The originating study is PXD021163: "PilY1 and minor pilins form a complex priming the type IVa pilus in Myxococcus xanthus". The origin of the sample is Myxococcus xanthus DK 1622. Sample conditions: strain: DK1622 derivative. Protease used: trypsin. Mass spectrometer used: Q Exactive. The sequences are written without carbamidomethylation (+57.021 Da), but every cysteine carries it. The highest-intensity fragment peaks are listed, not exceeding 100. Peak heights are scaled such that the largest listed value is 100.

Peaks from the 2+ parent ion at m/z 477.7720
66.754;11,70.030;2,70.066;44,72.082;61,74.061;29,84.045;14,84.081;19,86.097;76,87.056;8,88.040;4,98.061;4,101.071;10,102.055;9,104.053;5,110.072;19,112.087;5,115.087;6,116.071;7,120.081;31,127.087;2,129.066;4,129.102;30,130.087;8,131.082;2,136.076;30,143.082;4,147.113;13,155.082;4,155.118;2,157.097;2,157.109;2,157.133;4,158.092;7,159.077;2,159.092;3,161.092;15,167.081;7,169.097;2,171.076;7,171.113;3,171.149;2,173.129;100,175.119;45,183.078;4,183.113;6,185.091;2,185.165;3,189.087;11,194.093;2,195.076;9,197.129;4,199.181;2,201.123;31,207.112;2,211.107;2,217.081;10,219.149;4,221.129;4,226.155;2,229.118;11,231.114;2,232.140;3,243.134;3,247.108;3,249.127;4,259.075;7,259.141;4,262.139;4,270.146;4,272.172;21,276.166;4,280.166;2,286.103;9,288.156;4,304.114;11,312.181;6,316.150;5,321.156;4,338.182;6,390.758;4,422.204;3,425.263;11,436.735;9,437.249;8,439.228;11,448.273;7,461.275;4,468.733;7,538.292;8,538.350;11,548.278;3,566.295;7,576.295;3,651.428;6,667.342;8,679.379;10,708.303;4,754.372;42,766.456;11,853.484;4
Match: TSDILLHR
Confidence: firm
Modifications: none
Calculated monoisotopic mass: 953.5294 Da
Precursor error: +0.0 ppm
Intensity explained: 28%
Cleavages seen: 7 of 7
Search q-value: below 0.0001
Protein's organism: Myxococcus xanthus
Measured neutral mass: 953.529 Da
Residues the ladder does not order: none
Matched peaks:
| m/z | ion |
|---|---|
| 74.061 | a(1) |
| 86.097 | imm(L/I) |
| 88.040 | imm(D) |
| 110.072 | imm(H) |
| 112.087 | imm(R-NH3) |
| 157.109 | y(1)-H2O |
| 158.092 | y(1)-NH3 |
| 161.092 | a(2) |
| 171.076 | b(2)-H2O |
| 175.119 | y(1) |
| 189.087 | b(2) |
| 286.103 | b(3)-H2O |
| 304.114 | b(3) |
| 312.181 | y(2) |
| 316.150 | internal-SDI |
| 425.263 | y(3) |
| 538.350 | y(4) |
| 651.428 | y(5) |
| 766.456 | y(6) |
| 853.484 | y(7) |
Likely interfering peptide: SLSEVYTR (2+, m/z 477.75): b(2) 201.123, y(2) 276.166, b(3) 288.156, y(3) 439.228, y(5) 667.342, y(6) 754.372